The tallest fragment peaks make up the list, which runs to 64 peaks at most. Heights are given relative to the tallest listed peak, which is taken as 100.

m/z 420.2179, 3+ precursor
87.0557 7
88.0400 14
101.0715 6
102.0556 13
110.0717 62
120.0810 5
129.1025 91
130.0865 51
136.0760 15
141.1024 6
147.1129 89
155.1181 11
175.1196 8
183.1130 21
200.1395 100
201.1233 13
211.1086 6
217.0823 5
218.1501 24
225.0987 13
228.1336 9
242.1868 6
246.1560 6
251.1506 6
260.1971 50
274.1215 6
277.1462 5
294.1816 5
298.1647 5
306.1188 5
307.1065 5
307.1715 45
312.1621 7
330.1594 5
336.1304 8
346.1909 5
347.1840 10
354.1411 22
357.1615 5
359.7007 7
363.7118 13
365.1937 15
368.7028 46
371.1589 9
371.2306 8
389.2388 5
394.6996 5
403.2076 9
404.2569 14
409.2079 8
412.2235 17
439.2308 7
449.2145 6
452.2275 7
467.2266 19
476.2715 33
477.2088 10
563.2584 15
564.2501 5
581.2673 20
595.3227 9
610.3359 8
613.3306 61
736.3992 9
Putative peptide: KDLYEPTHGAK
Conf.: 0.35
Precursor neutral mass: 1257.632 Da
Peak identities: 147.11 (y(1)), 218.15 (y(2)), 412.22 (y(4)), 610.34 (y(6)), 129.10 (y(1)-H2O), 130.09 (y(1)-NH3), 200.14 (y(2)-H2O), 201.12 (y(2)-NH3), 88.04 (imm D), 102.06 (imm E), 110.07 (imm H), 136.08 (imm Y)

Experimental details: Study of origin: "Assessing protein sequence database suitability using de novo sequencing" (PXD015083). The study evaluates automated de novo peptide sequencing as a way to judge whether tandem mass spectra contain peptide spectra and whether a protein sequence database suits a sample from unsequenced species or mixed communities. Various samples were analysed, including human cells, nematodes, insects, cave bear bone, fish hydrogel and glacial silt; this run is the ampullae of Lorenzini hydrogel from a little skate. Experimental condition: organism: Leucoraja erinacea (little skate); material: ampullae of Lorenzini hydrogel; extract: tryptic digest, MCX solid phase extraction. Digested with trypsin. Fragmentation technique: HCD.